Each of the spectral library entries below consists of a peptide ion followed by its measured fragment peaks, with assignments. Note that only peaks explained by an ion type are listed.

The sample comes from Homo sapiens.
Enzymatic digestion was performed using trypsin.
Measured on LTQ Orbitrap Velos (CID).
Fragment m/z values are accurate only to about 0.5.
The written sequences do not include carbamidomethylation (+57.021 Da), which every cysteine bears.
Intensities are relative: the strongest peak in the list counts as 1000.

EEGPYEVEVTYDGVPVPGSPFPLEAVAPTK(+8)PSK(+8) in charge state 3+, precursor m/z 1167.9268
673.4 (148) y6;
687.2 (83) b6-18;
744.4 (89) y7;
749.6 (153) y14^2;
793.1 (61) y15^2;
870.1 (1000) y17^2;
967.8 (342) y19^2;
1046.3 (123) y21^2;
1103.4 (88) y22^2;
1185.2 (71) y23^2;
1235.8 (171) y24^2;
1253.8 (140) y12;
1285.4 (72) y25^2;
1349.9 (249) y26^2;
1399.2 (221) y27^2;
1464.0 (124) y28^2 or b28^2;
1497.8 (95) y14;
1567.7 (62) b14;
1594.2 (69) y30^2;
1738.9 (177) y17;
1740.0 (122) y17 iso1;
1763.8 (89) b16;
1764.7 (90) b16 iso1;
1935.0 (74) y19
Est. probability: 0.99